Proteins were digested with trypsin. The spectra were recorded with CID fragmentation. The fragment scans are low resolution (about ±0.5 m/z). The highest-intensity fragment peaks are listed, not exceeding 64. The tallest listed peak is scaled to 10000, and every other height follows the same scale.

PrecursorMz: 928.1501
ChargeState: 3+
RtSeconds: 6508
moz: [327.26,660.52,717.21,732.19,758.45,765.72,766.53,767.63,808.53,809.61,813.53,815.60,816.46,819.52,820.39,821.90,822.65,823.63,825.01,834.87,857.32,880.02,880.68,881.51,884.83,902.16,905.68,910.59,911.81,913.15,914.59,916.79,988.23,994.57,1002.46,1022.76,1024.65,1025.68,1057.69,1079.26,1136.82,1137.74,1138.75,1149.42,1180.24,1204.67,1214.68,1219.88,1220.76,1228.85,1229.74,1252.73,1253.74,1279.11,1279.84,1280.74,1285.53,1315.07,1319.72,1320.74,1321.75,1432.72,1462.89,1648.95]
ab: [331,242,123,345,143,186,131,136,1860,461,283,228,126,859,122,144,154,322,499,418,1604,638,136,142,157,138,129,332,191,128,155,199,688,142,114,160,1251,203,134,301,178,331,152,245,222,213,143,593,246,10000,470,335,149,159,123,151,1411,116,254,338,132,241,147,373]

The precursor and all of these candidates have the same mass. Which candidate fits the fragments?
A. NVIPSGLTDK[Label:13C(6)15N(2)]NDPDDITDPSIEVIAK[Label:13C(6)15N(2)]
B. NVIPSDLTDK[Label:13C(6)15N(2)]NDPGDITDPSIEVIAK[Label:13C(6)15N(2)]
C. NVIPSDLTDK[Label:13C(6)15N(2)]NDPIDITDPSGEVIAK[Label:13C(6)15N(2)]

Option: C; peptide: NVIPSDLTDK[Label:13C(6)15N(2)]NDPIDITDPSGEVIAK[Label:13C(6)15N(2)].

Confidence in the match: 99%
Assignments: 327.26 -> b3 | 732.19 -> y14 2+ | 808.53 -> y8 | 809.61 -> y8 isotope | 819.52 -> y23 3+ | 857.32 -> y24 3+ | 880.02 -> b16 2+ | 988.23 -> b18 2+ | 1024.65 -> y10 | 1025.68 -> y10 isotope | 1079.26 -> y20 2+ | 1137.74 -> y11 | 1138.75 -> y11 isotope | 1180.24 -> y22 2+ | 1219.88 -> y23-H2O 2+ | 1228.85 -> y23 2+ | 1252.73 -> y12 | 1253.74 -> y12 isotope | 1285.53 -> y24 2+ | 1320.74 -> b12 | 1321.75 -> b12 isotope | 1462.89 -> y14